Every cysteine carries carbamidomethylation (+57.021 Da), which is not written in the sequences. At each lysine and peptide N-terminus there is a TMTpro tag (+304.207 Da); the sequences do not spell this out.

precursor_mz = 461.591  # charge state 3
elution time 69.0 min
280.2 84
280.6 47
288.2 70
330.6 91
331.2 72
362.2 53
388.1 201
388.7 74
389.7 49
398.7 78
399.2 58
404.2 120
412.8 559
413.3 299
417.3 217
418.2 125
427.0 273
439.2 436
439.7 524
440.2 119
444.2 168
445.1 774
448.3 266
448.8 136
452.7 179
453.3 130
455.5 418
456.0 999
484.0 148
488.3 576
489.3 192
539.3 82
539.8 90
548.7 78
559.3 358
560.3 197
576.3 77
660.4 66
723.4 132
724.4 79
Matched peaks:
288.2  y2
417.3  y3
488.3  y4
559.3  y5
280.2  y5++
660.4  y6
330.6  y6++
576.3  b3
723.4  b4
412.8  b5++
448.3  b6++
484.0  b7++
399.2  y3-H2O
452.7  y8-H2O++
439.2  b6-H2O++
539.3  b8-H2O++
404.2  b1 or y7++
455.5  precursor-H2O+++
489.3  y4 13C
724.4  b4 13C
Possible identities:
  VGDFTAAEIR 99%
Chemical formula: C55[13C]7H100N14[15N]2O19; Calculated monoisotopic mass: 1381.7526 Da; Bond coverage: 6 of 9; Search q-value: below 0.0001; Source protein: Glycerophosphoryl diester phosphodiesterase (KY5_1899, A0A291Q610); Position in protein: 111-120; Organism: Streptomyces formicae; Neutral mass: 1381.751 Da; Residues whose order the peaks leave open: V1-D3, I9-R10

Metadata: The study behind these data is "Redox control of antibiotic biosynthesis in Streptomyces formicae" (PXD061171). The origin of the sample is Streptomyces formicae. For digestion, trypsin was used. Data were collected with CID fragmentation on Orbitrap Eclipse. Expect fragment mass errors of up to 0.5 m/z.